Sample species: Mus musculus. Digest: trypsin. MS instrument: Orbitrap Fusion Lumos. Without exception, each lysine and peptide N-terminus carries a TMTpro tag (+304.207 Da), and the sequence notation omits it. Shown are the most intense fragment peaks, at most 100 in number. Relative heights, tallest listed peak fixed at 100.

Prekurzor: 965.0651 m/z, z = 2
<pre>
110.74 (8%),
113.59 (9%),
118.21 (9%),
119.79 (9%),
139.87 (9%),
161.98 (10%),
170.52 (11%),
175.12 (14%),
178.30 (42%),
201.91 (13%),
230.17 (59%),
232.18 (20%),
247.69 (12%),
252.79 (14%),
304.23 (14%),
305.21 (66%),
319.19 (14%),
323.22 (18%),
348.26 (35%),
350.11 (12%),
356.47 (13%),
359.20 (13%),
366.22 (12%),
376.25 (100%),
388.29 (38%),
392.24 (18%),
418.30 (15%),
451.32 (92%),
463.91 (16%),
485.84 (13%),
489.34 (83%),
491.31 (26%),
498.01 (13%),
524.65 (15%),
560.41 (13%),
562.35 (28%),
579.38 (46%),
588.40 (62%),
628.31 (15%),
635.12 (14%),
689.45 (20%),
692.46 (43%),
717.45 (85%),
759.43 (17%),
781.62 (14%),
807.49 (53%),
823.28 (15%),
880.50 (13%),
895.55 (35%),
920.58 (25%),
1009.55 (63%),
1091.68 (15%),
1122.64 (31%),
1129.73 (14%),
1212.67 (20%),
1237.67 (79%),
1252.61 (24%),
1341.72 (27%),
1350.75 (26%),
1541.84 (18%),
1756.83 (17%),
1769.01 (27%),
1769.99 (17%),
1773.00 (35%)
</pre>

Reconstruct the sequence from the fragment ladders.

Precursor: m/z 965.0651; charge: 2+; neutral mass: 1928.116 Da.

y series, reading in from the C-terminus, initial value water plus a proton (19.018):
y1 451.32: +432.30 = K(+304.21)
y2 579.38: +128.06 = Q
y3 692.46: +113.08 = L/I
y4 807.49: +115.03 = D
y5 920.58: +113.09 = L/I
y7 1212.67: +292.09 = a gap consistent with E + Y
y8 1341.72: +129.05 = E
Taking the last y ion from MH+ leaves 587.40 = a gap, not read here

Stepping through the b ions from the N-terminus, beginning from a proton (1.007):
b1 376.25: +375.24 = A with the terminal +304.21
b2 489.34: +113.09 = L/I
b3 588.40: +99.06 = V
b4 717.45: +129.05 = E
b6 1009.55: +292.10 = a gap consistent with E + Y
b7 1122.64: +113.09 = L/I
b8 1237.67: +115.03 = D
b9 1350.75: +113.08 = L/I
From the final b ion to the full peptide (MH+, water subtracted): 560.36 = a gap consistent with K(+304.21) + Q

That gives ALVE<292.10>LDLQK; these steps do not settle the rest. I and L are not distinguished.

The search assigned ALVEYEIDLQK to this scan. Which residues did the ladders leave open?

YE weighs 292.106, for the gap of 292.10.
Its calculated mass is 1928.112 Da, and the precursor gives 1928.116.

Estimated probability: 99%
Interpreted peaks:
- y(1), 451.32
- y(2), 579.38
- y(3), 692.46
- y(4), 807.49
- y(5), 920.58
- y(7), 1212.67
- y(8), 1341.72
- b(1), 376.25
- b(2), 489.34
- b(3), 588.40
- b(4), 717.45
- b(6), 1009.55
- b(7), 1122.64
- b(8), 1237.67
- b(9), 1350.75
- y(2)-17, 562.35
- a(1), 348.26
- a(3), 560.41
- a(4), 689.45
- whole tag, 305.21